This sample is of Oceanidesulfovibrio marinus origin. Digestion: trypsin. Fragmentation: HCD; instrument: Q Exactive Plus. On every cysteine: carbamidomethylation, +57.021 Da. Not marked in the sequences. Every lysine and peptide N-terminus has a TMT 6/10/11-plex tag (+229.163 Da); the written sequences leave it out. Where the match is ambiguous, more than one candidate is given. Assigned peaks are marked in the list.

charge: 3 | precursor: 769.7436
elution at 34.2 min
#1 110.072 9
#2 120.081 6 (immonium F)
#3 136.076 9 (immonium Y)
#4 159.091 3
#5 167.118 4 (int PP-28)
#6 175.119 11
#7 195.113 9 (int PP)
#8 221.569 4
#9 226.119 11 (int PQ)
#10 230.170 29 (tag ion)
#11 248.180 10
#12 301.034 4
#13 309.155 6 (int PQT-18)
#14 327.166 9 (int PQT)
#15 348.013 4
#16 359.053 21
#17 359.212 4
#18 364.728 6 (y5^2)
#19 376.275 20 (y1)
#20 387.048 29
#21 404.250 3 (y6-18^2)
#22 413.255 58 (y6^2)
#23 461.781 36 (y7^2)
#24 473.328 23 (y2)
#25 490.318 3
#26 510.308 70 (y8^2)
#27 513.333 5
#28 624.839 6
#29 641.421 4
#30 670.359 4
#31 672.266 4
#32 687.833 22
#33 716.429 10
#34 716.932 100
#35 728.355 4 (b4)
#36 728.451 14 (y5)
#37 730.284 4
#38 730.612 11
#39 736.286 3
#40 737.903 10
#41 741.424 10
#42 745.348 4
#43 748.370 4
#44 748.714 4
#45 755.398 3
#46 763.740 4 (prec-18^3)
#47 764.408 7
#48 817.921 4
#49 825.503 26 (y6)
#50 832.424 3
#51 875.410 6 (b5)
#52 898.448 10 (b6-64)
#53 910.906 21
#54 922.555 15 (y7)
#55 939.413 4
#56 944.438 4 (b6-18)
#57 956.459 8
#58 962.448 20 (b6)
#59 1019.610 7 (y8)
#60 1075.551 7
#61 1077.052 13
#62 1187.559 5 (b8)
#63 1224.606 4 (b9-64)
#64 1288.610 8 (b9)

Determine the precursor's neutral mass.
It is 2306.209 Da, since (m/z − 1.00728) × 3 gives that value.

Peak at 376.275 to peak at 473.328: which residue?
Gap: 97.053 | Match: proline (P) | Residue mass: 97.053

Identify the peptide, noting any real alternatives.
YSM[Oxidation]TFSPQTPPPPGTPK
Est. probability: 99%
Other contenders: -